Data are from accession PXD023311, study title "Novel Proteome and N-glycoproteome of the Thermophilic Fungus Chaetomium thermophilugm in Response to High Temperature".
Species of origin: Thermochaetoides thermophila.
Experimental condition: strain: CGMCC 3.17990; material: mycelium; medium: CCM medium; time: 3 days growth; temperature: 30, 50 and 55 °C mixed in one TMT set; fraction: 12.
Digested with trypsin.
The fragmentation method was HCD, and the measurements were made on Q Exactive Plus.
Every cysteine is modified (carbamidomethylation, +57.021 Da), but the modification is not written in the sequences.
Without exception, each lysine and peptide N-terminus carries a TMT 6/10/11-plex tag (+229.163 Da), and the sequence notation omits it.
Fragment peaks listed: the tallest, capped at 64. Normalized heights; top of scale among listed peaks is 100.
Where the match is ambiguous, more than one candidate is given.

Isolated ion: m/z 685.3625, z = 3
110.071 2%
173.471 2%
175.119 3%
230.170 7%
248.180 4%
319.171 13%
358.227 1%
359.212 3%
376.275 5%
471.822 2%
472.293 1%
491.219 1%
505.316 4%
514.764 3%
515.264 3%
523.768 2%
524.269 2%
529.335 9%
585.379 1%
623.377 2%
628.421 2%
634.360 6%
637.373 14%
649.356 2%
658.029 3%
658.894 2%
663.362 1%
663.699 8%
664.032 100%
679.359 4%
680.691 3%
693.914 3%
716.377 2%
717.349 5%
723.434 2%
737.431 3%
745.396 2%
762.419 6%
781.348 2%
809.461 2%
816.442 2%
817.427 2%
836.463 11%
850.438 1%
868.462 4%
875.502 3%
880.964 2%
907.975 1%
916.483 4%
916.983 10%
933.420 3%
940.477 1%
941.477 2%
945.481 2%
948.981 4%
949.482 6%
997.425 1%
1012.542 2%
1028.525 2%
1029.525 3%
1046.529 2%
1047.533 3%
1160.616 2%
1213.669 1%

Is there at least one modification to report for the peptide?
Yes, list oxidation on M10.

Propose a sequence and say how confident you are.
ELLKDTDLSM(ox)DGSR
Confidence: 99%
Other contenders: none found

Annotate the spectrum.
y1 = 175.119, y3 = 319.171, y7 = 781.348, y9 = 997.425, b1 = 359.212, b2 = 472.293, b3 = 585.379, b4(2+) = 471.822, b5(2+) = 529.335, b7(2+) = 637.373, b8(2+) = 693.914, b9(2+) = 737.431, b11(2+) = 868.462, y7-CH4SO = 717.349, y9-CH4SO = 933.420, parent-CH4SO(3+) = 664.032, parent-H2O(3+) = 679.359, intact tag = 230.170

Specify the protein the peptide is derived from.
NAD-dependent epimerase/dehydratase domain-containing protein (CTHT_0053440, G0SDY4, Chaetomium thermophilum), residues 330 to 343.

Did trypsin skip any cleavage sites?
Cleavage did not occur after K4; the total is 1.

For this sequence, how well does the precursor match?
The m/z calculates to 685.3662, so the error is -5.4 ppm.